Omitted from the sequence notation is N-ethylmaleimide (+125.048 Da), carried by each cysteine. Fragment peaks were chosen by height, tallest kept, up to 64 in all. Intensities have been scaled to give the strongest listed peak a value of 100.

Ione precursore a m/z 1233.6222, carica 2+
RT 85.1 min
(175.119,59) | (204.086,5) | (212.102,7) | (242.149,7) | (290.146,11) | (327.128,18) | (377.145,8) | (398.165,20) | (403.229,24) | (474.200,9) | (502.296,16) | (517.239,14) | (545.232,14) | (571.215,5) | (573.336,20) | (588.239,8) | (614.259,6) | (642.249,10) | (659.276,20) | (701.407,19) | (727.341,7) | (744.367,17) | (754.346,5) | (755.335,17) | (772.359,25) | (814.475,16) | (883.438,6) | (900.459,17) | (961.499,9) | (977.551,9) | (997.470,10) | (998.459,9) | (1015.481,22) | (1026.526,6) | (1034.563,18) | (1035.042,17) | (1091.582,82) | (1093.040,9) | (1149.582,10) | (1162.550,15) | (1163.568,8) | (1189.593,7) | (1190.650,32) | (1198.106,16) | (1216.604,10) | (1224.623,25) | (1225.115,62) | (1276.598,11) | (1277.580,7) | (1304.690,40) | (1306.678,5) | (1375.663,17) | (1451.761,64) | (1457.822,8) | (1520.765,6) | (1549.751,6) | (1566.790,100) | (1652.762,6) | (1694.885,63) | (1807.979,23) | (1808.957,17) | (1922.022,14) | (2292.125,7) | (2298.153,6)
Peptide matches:
  APNDFNLKDFNVGGYIQAVLDR - 99%
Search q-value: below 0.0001; Neutral mass: 2465.230 Da
Fragment ions:
(175.119,59) <y1> | (204.086,5) <unknown> | (212.102,7) <internal-PN> | (242.149,7) <internal-IQ> | (290.146,11) <y2> | (327.128,18) <internal-PND> | (377.145,8) <internal-NDF> | (398.165,20) <b4> | (403.229,24) <y3> | (474.200,9) <internal-PNDF> | (502.296,16) <y4> | (517.239,14) <a5> | (545.232,14) <b5> | (571.215,5) <unknown> | (573.336,20) <y5> | (588.239,8) <internal-PNDFN> | (614.259,6) <unknown> | (642.249,10) <b6-17> | (659.276,20) <b6> | (701.407,19) <unknown> | (727.341,7) <unknown> | (744.367,17) <a7> | (754.346,5) <b7-18> | (755.335,17) <b7-17> | (772.359,25) <b7> | (814.475,16) <y7> | (883.438,6) <b16^2> | (900.459,17) <b8> | (961.499,9) <y17^2> | (977.551,9) <y8> | (997.470,10) <b9-18> | (998.459,9) <b9-17> | (1015.481,22) <b9> | (1026.526,6) <y18-17^2> | (1034.563,18) <y9> | (1035.042,17) <y18^2> | (1091.582,82) <y10> | (1093.040,9) <unknown> | (1149.582,10) <y20^2> | (1162.550,15) <b10> | (1163.568,8) <unknown> | (1189.593,7) <y21-17^2> | (1190.650,32) <y11> | (1198.106,16) <y21^2> | (1216.604,10) <unknown> | (1224.623,25) <p-18^2> | (1225.115,62) <p-17^2> | (1276.598,11) <b11> | (1277.580,7) <unknown> | (1304.690,40) <y12> | (1306.678,5) <unknown> | (1375.663,17) <b12> | (1451.761,64) <y13> | (1457.822,8) <unknown> | (1520.765,6) <unknown> | (1549.751,6) <y14-17> | (1566.790,100) <y14> | (1652.762,6) <b15> | (1694.885,63) <y15> | (1807.979,23) <y16> | (1808.957,17) <unknown> | (1922.022,14) <y17> | (2292.125,7) <b21> | (2298.153,6) <y20>

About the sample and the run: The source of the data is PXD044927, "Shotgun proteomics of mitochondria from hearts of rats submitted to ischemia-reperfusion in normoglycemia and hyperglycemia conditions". Species sampled: Rattus norvegicus. The sample: material: cardiac mitochondria; treatment: ex vivo ischemia-reperfusion; medium: hyperglycemic Krebs-Henseleit buffer. The protein sample was treated with trypsin for digestion. The instrument used was Q Exactive HF.